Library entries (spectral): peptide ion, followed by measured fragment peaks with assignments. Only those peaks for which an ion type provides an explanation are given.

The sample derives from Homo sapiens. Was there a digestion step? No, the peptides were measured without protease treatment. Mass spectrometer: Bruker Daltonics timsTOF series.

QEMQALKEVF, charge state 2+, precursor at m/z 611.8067
571.217 : 999 b5-17 / 706.410 : 799 y6 /
965.505 : 729 y8 / 470.728 : 468 b8-18^2 /
1040.488 : 418 b9-17 / 941.432 : 351 b8-17 /
958.460 : 334 b8 / 522.288 : 324 y4 /
500.178 : 321 b4-17 / 1057.540 : 319 b9 /
635.371 : 317 y5 / 701.331 : 270 b6 /
529.268 : 261 b9^2 / 570.229 : 245 b5-18 /
812.389 : 235 b7-17 / 389.146 : 184 b3 /
372.127 : 173 b3-17 / 415.218 : 148 b7^2 /
588.238 : 139 b5 / 834.463 : 121 y7
Est. probability: 0.99

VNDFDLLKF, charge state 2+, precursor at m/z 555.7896
1011.510 : 999 y8 / 897.467 : 919 y7 /
635.371 : 421 y5 / 782.446 : 318 y6 /
993.503 : 209 y8-18 / 520.342 : 184 y4 /
492.170 : 178 internal-NDFD / 407.259 : 138 y3 /
591.243 : 133 b5 / 294.175 : 133 y2 /
378.124 : 114 internal-DFD / 574.217 : 103 b5-17 /
312.116 : 101 b3-17 / 879.450 : 82 y7-18 /
686.293 : 81 b6-18 / 704.326 : 72 b6 /
617.360 : 70 y5-18
Est. probability: 0.99

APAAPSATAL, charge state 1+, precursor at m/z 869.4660
559.303 : 999 y6 / 738.376 : 394 b9 /
630.340 : 346 y7 / 667.336 : 235 b8 /
428.207 : 227 internal-PSATA / 851.458 : 206 p-18 /
798.426 : 185 y9 / 649.324 : 181 b8-18 /
566.292 : 174 b7 / 357.175 : 148 internal-PSAT /
495.249 : 138 b6 / 720.366 : 129 b9-18 /
311.167 : 113 b4 / 541.290 : 107 y6-18 /
548.279 : 84 b7-18 / 477.238 : 74 b6-18 /
538.294 : 56 a7 / 467.250 : 53 a6 /
240.131 : 53 b3 / 710.379 : 41 a9 /
337.179 : 40 internal-PAAP / 424.213 : 34 internal-PAAPS /
639.339 : 29 a8 / 256.122 : 28 internal-APS /
408.211 : 27 b5 / 327.160 : 25 internal-AAPS /
238.114 : 23 internal-APS-18 / 780.413 : 23 y9-18 /
444.245 : 21 y5-18
Est. probability: 0.99

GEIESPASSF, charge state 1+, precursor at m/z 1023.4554
508.235 : 999 y5 / 595.269 : 563 y6 /
771.346 : 400 b8 / 343.162 : 138 internal-SPAS /
840.366 : 121 b9-18 / 1005.450 : 114 p-18 /
613.277 : 87 b6 / 858.377 : 80 b9 /
753.335 : 76 b8-18 / 577.258 : 63 y6-18 /
516.225 : 58 b5 / 429.194 : 52 b4
Est. probability: 0.99

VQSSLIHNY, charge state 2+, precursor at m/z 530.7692
833.410 : 999 y7 / 433.179 : 344 y3 /
944.441 : 297 y8-17 / 961.470 : 177 y8 /
943.471 : 160 y8-18 / 746.374 : 151 y6 /
816.389 : 143 y7-17 / 546.263 : 115 y4 /
659.345 : 71 y5 / 815.396 : 44 y7-18 /
416.151 : 40 y3-17 / 451.265 : 33 internal-SLIH /
252.107 : 29 internal-HN / 296.120 : 28 y2 /
279.097 : 23 y2-17 / 728.364 : 18 y6-18
Est. probability: 0.99